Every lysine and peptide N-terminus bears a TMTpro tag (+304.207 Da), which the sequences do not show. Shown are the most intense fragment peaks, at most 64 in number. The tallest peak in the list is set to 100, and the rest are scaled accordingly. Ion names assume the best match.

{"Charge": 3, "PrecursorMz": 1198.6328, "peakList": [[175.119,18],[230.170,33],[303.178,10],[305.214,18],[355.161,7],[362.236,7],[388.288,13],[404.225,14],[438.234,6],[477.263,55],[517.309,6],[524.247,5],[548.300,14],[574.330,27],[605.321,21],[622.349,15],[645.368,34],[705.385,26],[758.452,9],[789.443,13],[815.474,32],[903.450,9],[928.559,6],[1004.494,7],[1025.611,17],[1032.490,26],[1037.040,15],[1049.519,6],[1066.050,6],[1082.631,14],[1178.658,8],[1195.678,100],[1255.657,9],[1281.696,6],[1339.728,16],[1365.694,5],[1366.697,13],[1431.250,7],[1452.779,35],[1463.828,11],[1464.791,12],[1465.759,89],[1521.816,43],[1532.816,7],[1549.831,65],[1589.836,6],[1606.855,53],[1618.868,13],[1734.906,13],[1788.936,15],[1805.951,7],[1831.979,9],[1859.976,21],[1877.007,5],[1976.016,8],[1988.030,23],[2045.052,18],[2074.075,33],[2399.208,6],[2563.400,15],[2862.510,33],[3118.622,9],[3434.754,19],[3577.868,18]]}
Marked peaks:
175.119,y1 +R
303.178,y3 +GA
404.225,y4 +T
517.309,y5 +L
574.330,y6 +G
645.368,y7 +A
758.452,y8 +I
815.474,y9 +G
928.559,y10 +L
1025.611,y11 +P
1082.631,y12 +G
1195.678,y13 +P(+15.99)
1339.728,y15 +GS
1452.779,y16 +P(+15.99)
1549.831,y17 +P
1606.855,y18 +G
1734.906,y19 +Q
1805.951,y20 +A
1976.016,y22 +P(+15.99)G
1037.040,y23 2+ +P
1281.696,y25 2+ +KG
1431.250,y28 2+ +P(+15.99)GE
362.236,b1 +G
477.263,b2 +D
548.300,b3 +A
605.321,b4 +G
903.450,b7 +QP(+15.99)G
1032.490,b8 +E
1464.791,b9 +K
1521.816,b10 +G
1618.868,b11 +P
1788.936,b13 +P(+15.99)G
1859.976,b14 +A
1988.030,b15 +Q
2045.052,b16 +G
2399.208,b20
1178.658,y13-NH3
1532.816,y17-NH3
1589.836,y18-NH3
1004.494,a8
1831.979,a14
355.161,int PP(+15.99)GS
438.234,int P(+15.99)GPLG
524.247,int PP(+15.99)GAQG
789.443,int P(+15.99)GEKG
305.214,whole tag
Shortlist: {"GDAGQP(+15.99)GEKGPP(+15.99)GAQGPP(+15.99)GSP(+15.99)GPLGIAGLTGAR": "leaning"}
Observed mass: 3592.877 Da

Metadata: Organism of origin: Mus musculus. Recorded for this sample: strain: C57BL/6J; genotype: wild type; mixed in run: ages 6, 15, 24 and 30 months. The enzyme used for digestion was trypsin. The instrument was Orbitrap Fusion Lumos.